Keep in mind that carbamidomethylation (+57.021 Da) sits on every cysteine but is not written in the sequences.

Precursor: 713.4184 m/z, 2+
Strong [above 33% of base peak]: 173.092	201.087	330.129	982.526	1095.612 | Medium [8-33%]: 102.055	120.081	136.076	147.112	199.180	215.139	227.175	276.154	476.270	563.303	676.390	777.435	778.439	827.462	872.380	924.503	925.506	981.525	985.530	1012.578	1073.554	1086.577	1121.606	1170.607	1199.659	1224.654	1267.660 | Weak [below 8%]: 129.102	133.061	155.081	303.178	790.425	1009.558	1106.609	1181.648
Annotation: 147.112 is y1 +K, 827.462 is y7, 985.530 is y9 +GT, 1086.577 is y10 +T, 1199.659 is y11 +L, 227.175 is b2 +LL, 129.102 is y1-H2O, 1181.648 is y11-H2O, 199.180 is a2
Sequences that fit:
  LLLTGTPLQNDLK	0.90
Mods: none
Matched intensity: 19%
Backbone bonds with an ion: 5 of 12
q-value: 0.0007
Observed mass: 1424.822 Da

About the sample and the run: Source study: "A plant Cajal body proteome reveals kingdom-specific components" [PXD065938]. This one is from Nicotiana benthamiana. Sample details: material: leaf nuclear fractions and isolated Cajal bodies; extract: fluorescence-activated sorted nuclei and particles, crosslink reversed; method: label-free, Orbitrap Exploris 480, top20 HCD; pooled peak list. Proteins were proteolysed with trypsin. Fragment peaks have been charge-reduced to 1+ wherever their charge could be determined.